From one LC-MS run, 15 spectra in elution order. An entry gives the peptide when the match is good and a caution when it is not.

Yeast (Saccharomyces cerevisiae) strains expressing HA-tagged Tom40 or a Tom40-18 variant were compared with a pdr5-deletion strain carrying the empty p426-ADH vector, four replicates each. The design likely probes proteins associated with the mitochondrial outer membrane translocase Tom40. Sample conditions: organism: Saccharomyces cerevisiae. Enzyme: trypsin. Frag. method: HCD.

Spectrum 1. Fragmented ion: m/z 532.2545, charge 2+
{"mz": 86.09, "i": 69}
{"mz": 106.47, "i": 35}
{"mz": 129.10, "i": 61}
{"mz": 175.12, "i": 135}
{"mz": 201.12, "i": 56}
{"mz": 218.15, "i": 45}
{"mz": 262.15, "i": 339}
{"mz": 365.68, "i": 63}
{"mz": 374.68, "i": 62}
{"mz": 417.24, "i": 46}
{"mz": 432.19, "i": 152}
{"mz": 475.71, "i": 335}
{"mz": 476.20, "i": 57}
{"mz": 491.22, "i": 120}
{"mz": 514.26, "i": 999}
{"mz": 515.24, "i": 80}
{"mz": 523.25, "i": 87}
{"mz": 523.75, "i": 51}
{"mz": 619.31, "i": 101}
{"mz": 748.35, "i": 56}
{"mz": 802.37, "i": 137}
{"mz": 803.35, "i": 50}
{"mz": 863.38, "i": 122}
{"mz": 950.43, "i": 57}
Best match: VTGSTSDPGSR (confidence 50%)
Fragment matches: 262.15: y2 | 432.19: y9(2+) | 175.12: y1 | 863.38: y9 | 523.25: precursor-H2O(2+) | 515.24: b6-H2O | 201.12: b2

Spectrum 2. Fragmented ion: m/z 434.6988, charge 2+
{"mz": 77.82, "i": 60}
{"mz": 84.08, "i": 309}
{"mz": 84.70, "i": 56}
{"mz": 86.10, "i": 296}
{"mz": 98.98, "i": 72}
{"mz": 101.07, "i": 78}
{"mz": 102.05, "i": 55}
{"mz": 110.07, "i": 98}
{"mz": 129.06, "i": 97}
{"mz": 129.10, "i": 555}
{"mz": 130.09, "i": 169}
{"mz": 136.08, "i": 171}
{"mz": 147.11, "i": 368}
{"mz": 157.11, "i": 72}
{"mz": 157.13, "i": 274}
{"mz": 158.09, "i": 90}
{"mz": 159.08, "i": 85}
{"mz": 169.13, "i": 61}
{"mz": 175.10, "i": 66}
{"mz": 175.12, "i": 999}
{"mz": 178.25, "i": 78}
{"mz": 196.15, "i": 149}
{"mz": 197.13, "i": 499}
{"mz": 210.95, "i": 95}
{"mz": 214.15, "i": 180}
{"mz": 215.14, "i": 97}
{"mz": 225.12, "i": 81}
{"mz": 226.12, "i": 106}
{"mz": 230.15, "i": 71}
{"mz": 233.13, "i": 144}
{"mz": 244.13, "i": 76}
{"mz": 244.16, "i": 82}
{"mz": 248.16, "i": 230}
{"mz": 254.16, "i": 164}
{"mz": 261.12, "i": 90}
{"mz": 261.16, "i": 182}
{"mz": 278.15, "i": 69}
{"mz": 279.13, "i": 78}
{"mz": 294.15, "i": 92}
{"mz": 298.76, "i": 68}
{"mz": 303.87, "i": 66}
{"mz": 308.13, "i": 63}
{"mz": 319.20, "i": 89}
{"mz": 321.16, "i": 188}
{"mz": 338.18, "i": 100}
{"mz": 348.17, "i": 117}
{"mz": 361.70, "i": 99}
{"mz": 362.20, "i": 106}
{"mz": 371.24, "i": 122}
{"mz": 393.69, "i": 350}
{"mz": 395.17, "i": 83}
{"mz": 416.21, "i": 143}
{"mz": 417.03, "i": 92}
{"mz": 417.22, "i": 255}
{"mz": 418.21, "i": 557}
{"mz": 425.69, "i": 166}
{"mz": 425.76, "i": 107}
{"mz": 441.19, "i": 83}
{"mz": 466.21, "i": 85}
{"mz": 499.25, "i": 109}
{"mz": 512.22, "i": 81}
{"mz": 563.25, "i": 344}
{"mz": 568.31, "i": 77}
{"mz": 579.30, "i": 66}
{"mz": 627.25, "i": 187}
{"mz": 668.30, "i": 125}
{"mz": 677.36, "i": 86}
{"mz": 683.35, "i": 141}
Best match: QIDAM(ox)M(ox)K (confidence 90%)
Modified residues: oxidation on M5 and oxidation on M6 | Share of listed intensity explained: 28% | Residues the ladder does not order: Q1-I2
Fragment matches: 129.10: y1-H2O | 147.11: y1 | 563.25: y5-CH4SO | 84.08: imm(K-NH3) | 86.10: imm(L/I) | 627.25: y5 | 214.15: a2 | 130.09: y1-NH3 | 425.69: precursor-H2O(2+) | 294.15: y2 | 441.19: y3 | 225.12: b2-NH3 | 512.22: y4 | 101.07: a1 | 230.15: y2-CH4SO

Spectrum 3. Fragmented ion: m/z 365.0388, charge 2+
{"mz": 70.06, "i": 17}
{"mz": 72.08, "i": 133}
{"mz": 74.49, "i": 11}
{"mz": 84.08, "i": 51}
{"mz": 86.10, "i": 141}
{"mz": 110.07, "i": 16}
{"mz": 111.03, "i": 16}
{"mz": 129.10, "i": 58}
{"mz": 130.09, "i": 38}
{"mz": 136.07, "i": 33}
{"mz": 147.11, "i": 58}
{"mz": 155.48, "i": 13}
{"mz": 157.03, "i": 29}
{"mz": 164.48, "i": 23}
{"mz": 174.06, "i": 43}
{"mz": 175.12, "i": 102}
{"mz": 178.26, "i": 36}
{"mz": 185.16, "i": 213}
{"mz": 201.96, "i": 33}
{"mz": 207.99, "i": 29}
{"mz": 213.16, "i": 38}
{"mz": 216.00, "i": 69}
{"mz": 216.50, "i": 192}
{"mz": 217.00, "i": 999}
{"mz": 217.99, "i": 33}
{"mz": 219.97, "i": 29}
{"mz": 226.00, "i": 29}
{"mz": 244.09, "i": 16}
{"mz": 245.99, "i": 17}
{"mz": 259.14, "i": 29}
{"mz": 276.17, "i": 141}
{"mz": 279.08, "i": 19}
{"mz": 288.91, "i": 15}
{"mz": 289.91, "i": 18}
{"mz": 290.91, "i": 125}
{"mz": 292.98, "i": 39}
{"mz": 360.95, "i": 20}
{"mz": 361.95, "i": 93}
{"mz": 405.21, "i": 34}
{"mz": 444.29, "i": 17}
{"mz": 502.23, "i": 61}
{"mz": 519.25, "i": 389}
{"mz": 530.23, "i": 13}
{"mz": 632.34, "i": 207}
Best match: no confident match

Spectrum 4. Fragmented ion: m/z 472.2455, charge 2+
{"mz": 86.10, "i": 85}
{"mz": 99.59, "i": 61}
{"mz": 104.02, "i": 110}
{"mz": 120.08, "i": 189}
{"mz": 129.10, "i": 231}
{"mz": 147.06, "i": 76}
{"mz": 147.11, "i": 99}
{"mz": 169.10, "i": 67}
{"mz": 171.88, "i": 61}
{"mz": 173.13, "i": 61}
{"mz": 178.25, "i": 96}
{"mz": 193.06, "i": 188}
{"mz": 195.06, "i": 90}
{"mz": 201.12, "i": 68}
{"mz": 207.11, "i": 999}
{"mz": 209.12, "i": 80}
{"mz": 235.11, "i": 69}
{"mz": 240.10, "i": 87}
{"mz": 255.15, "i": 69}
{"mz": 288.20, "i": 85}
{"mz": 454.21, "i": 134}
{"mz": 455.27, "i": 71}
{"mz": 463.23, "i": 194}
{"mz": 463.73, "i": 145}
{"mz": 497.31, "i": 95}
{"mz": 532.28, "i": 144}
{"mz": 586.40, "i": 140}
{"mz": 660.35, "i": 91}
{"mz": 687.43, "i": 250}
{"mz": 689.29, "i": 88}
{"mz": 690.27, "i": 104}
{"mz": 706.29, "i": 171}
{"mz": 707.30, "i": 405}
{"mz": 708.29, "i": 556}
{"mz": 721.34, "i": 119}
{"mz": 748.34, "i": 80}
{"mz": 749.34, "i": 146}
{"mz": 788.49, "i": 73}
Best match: unassigned

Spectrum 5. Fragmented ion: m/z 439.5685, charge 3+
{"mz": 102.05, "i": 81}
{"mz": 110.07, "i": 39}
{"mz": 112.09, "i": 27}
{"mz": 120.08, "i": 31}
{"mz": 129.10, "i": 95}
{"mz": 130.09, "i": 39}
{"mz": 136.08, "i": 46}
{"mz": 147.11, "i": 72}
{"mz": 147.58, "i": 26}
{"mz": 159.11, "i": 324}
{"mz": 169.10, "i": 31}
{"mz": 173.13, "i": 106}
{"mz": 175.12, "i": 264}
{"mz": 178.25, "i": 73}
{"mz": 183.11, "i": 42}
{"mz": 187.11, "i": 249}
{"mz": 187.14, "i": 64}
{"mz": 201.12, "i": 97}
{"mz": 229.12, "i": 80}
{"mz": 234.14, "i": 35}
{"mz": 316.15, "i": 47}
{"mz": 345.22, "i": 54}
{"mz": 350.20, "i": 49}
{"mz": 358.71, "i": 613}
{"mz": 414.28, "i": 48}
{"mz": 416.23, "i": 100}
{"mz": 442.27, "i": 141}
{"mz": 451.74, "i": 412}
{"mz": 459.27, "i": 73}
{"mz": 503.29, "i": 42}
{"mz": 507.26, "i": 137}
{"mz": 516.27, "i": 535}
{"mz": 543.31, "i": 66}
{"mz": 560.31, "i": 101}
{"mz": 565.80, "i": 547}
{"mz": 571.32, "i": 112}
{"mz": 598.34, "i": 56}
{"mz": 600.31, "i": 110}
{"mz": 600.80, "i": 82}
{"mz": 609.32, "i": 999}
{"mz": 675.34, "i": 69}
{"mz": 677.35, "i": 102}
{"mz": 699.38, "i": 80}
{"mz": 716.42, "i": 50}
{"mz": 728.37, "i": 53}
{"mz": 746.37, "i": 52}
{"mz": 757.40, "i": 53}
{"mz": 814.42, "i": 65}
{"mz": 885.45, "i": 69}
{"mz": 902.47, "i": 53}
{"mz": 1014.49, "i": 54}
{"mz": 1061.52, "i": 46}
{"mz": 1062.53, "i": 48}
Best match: VTVDADIDDILK (confidence 50%)
Fragment matches: 609.32: y11(2+) | 358.71: y6(2+) | 451.74: y8(2+) | 600.31: y11-H2O(2+) | 173.13: a2 | 416.23: y7(2+) | 201.12: b2 | 129.10: y1-H2O | 600.80: y11-NH3(2+) | 229.12: internal-DI | 147.11: y1 | 885.45: y8-NH3 | 814.42: y7-NH3 | 187.14: y3(2+) | 902.47: y8 | 716.42: y6 | 350.20: y6-NH3(2+) | 316.15: internal-TVD | 183.11: b2-H2O | 130.09: y1-NH3

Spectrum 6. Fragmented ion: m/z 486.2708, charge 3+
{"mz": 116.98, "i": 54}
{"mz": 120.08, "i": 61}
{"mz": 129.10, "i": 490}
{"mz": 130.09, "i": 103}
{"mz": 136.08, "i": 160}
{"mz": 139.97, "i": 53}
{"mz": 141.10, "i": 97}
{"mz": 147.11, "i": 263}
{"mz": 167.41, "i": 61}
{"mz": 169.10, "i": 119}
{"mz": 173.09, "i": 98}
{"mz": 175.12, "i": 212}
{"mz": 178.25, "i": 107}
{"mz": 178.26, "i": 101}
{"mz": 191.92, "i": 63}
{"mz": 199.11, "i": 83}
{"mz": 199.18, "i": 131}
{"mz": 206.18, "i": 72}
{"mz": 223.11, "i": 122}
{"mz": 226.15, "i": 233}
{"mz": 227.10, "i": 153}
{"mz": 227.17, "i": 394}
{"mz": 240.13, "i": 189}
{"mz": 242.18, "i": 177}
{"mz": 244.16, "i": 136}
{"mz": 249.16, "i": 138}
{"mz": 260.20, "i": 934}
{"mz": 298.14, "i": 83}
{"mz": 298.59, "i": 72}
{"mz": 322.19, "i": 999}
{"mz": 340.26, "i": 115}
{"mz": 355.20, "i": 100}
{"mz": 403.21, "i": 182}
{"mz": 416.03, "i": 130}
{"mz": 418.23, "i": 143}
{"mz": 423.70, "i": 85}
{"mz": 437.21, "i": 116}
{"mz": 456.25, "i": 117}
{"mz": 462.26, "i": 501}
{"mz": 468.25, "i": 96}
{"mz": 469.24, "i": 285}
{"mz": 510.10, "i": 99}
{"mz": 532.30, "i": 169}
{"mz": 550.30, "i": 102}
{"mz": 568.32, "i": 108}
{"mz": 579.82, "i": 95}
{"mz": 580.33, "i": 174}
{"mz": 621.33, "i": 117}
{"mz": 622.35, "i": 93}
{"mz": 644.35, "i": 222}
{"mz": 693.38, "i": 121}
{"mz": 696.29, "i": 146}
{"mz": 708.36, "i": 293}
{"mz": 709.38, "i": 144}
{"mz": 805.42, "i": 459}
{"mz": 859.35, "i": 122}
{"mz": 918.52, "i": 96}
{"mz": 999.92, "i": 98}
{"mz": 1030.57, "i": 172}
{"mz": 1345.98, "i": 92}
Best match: AGELPAMPGIVVFR (confidence 50%)
Fragment matches: 322.19: y2 | 175.12: y1 | 693.38: y13(2+) | 918.52: y8 | 468.25: b5 | 120.08: imm(F)

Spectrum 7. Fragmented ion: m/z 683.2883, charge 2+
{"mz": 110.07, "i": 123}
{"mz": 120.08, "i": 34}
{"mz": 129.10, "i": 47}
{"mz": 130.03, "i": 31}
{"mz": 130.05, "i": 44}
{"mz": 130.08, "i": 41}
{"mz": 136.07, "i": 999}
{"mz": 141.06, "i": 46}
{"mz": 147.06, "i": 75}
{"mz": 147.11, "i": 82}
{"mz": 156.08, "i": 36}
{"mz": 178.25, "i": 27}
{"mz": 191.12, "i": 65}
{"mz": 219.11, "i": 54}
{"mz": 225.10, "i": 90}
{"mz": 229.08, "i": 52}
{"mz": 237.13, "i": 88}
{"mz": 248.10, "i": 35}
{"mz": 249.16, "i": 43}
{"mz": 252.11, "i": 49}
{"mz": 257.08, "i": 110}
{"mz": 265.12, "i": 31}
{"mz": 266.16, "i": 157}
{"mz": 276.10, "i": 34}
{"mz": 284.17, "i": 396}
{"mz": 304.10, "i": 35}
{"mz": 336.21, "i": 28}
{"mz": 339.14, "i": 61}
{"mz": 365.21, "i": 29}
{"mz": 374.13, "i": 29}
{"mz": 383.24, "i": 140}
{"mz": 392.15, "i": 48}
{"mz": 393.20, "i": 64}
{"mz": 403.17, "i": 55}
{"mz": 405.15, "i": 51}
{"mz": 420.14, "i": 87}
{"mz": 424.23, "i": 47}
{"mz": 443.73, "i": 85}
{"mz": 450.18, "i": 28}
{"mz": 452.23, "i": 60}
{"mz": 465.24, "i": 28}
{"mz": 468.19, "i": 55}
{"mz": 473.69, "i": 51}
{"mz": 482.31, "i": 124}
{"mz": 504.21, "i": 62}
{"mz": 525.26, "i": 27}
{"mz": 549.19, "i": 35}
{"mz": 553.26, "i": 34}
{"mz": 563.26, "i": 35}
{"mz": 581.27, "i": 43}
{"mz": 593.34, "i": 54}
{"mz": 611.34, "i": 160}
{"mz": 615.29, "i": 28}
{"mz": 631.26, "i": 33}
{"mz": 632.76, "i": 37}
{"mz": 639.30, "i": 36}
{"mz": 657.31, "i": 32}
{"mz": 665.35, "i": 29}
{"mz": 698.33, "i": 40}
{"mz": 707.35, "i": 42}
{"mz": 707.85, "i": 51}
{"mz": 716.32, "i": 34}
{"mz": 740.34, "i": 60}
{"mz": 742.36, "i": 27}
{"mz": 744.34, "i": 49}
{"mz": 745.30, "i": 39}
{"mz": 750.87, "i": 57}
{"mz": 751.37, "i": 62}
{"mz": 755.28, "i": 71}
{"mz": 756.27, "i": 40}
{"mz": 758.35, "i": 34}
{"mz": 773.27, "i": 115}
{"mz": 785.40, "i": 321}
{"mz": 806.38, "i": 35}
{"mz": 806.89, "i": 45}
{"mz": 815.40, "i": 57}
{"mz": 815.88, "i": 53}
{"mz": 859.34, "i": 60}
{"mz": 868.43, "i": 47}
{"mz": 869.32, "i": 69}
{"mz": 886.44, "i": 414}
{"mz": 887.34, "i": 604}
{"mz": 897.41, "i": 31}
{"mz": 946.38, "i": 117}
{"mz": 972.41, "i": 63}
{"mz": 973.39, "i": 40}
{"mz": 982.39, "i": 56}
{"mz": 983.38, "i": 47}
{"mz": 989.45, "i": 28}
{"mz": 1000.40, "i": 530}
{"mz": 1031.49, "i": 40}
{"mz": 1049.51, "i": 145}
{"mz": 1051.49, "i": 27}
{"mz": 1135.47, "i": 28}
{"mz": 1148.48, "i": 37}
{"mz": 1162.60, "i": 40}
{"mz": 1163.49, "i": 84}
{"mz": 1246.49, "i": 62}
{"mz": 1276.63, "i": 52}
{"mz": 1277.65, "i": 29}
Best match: no confident match

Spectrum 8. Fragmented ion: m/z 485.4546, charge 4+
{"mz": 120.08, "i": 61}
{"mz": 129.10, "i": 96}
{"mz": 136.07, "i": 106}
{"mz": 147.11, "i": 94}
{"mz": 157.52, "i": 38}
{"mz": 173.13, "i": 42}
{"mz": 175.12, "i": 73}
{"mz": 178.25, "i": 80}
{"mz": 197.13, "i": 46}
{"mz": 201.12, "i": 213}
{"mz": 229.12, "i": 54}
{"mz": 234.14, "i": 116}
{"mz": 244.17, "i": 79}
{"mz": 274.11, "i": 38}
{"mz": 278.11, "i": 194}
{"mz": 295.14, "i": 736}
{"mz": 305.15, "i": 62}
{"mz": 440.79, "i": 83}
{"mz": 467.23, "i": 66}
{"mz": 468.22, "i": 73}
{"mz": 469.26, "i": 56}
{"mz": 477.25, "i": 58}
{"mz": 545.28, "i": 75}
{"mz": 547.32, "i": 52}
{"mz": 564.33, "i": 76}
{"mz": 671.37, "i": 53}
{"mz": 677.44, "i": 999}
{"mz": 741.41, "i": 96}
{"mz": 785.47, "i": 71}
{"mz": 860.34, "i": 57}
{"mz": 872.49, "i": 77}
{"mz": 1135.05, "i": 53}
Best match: unassigned

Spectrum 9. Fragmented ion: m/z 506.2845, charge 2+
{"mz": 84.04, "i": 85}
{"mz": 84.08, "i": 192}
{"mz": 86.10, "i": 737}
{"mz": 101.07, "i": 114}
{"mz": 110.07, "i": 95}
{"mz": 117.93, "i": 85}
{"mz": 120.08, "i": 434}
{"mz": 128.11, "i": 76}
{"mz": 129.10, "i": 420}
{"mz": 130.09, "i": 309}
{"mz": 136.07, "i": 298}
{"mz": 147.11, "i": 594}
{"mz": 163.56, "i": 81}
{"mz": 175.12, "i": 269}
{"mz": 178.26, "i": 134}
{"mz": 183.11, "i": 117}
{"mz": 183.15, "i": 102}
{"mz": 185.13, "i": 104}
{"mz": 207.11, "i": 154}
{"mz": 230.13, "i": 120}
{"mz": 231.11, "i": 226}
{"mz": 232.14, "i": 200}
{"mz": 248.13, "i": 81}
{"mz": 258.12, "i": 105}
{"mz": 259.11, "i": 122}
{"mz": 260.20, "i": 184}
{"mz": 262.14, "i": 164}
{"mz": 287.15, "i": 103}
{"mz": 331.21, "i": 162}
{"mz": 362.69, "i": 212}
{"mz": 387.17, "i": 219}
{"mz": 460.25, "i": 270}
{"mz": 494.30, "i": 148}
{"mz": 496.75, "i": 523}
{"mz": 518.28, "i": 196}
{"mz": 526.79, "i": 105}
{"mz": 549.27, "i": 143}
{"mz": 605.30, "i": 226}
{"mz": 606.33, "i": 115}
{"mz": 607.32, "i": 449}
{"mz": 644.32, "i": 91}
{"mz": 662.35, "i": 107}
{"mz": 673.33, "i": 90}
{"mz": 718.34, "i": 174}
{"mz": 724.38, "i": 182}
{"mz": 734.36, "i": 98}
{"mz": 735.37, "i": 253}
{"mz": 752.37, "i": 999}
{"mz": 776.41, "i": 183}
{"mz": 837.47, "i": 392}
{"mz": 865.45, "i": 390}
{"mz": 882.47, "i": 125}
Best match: FRVDSFIK (confidence 70%)
Fragment matches: 752.37: b6 | 86.10: imm(L/I) | 147.11: y1 | 120.08: imm(F) | 129.10: y1-H2O | 865.45: b7 | 130.09: y1-NH3 | 605.30: b5 | 84.08: imm(K-NH3) | 260.20: y2 | 724.38: a6 | 494.30: y4 | 287.15: b2-NH3 | 734.36: b6-H2O

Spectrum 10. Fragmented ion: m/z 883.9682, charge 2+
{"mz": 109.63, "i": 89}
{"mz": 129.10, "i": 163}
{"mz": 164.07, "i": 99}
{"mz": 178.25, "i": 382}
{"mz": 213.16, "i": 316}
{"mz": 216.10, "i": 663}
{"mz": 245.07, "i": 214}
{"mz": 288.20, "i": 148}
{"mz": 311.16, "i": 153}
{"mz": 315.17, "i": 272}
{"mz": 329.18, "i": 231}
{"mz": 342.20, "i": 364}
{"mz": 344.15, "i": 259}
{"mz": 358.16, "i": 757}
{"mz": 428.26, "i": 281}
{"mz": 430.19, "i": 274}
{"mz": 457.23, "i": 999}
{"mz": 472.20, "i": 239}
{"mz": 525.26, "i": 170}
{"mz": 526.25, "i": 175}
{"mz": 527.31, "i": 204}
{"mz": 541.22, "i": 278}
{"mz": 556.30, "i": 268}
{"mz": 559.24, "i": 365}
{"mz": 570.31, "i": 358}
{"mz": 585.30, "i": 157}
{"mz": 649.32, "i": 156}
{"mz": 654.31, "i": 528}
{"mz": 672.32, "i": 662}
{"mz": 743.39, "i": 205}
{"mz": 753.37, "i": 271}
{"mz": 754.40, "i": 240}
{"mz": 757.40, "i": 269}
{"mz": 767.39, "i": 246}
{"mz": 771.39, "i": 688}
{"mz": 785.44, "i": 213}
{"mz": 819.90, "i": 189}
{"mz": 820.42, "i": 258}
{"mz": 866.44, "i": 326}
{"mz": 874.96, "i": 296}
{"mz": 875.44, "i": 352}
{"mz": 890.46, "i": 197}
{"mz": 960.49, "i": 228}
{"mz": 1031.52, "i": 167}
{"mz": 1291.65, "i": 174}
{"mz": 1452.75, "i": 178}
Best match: unknown

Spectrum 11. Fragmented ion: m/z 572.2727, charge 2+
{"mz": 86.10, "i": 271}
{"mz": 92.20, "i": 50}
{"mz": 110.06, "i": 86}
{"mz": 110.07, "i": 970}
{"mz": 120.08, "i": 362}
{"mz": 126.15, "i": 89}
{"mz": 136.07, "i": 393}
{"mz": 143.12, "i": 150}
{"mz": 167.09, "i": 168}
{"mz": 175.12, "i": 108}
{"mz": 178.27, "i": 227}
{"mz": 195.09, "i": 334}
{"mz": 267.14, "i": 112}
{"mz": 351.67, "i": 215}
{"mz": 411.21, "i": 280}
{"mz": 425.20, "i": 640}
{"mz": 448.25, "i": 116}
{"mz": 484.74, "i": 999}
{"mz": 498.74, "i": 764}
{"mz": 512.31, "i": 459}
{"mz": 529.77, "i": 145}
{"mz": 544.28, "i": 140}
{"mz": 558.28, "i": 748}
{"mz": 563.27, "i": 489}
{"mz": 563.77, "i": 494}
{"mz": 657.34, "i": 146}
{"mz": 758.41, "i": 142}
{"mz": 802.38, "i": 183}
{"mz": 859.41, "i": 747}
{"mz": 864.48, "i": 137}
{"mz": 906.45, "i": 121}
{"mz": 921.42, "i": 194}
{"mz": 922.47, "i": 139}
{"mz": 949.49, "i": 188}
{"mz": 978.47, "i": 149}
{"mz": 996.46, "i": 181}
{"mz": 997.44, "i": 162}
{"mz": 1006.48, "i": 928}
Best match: no confident match

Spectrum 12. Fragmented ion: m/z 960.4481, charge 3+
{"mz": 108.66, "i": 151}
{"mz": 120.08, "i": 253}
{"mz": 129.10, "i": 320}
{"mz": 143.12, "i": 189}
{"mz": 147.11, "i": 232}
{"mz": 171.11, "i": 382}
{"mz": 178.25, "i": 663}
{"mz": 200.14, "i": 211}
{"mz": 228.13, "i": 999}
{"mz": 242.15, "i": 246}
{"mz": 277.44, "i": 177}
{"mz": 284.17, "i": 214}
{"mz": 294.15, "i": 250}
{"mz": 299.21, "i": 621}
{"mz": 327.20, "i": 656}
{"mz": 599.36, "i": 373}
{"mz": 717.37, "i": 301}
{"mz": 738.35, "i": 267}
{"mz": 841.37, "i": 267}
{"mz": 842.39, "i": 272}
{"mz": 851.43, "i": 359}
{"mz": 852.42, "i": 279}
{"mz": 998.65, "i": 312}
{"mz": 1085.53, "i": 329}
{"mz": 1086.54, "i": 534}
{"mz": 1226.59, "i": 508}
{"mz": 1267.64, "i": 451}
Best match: unidentified

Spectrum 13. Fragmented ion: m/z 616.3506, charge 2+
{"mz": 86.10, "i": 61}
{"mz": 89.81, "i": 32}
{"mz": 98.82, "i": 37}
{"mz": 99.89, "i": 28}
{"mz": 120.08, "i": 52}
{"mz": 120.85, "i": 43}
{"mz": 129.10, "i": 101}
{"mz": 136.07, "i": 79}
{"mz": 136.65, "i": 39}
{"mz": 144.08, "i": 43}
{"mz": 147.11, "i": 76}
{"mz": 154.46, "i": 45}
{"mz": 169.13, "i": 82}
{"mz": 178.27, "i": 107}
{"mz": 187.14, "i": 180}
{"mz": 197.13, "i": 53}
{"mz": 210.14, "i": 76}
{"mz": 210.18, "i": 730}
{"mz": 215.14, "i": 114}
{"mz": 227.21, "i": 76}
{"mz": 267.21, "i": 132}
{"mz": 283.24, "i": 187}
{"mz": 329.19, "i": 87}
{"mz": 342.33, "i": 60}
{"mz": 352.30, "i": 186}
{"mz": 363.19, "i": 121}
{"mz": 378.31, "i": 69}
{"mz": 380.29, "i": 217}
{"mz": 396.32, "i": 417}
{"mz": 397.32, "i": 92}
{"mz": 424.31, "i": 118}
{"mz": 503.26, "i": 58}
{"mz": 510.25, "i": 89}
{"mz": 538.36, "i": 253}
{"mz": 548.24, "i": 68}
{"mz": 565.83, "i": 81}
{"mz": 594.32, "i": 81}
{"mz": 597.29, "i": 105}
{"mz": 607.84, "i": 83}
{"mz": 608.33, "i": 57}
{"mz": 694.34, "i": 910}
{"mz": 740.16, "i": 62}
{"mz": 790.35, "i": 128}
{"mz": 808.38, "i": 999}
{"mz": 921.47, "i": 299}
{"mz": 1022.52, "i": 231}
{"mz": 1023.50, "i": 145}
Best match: TLLPVPTFESK (confidence 75%)
Fragment matches: 187.14: a2 | 363.19: y3 | 215.14: b2 | 129.10: y1-H2O | 510.25: y4 | 147.11: y1 | 86.10: imm(L/I) | 197.13: b2-H2O | 120.08: imm(F)

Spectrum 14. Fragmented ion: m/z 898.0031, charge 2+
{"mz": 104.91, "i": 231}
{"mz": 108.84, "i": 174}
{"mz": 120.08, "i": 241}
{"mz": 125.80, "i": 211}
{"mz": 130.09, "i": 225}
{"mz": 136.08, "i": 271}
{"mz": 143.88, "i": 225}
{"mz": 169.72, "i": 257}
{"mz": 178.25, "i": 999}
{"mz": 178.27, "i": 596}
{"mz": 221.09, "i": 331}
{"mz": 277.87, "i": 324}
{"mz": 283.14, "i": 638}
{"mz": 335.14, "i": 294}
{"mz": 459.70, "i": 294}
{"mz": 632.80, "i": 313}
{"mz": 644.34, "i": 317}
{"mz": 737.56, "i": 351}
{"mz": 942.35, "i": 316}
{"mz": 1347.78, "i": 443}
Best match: GYNIYILETLLQNIK (confidence 55%)
Fragment matches: 1347.78: y11 | 221.09: b2 | 335.14: b3 | 136.08: imm(Y) | 130.09: y1-NH3

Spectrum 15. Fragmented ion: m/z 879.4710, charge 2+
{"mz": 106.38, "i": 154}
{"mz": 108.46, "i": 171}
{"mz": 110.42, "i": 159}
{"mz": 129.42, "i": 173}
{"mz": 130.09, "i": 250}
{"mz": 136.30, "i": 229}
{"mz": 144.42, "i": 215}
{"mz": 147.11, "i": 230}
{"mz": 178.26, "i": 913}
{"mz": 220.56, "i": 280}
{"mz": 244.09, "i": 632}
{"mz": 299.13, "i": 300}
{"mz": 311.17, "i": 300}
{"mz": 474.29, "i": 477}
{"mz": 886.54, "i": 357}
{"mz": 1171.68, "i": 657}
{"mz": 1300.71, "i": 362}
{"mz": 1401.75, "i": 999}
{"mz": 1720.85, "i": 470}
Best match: GEGITEGLDWLIDVIK (confidence 90%)
Modified residues: none | Share of listed intensity explained: 54% | Residues the ladder does not order: G1-G3, G7-D9, W10-I12, D13-I15
Fragment matches: 1401.75: y12 | 1171.68: y10 | 244.09: b3 | 474.29: y4 | 1300.71: y11 | 886.54: y7 | 130.09: y1-NH3 | 147.11: y1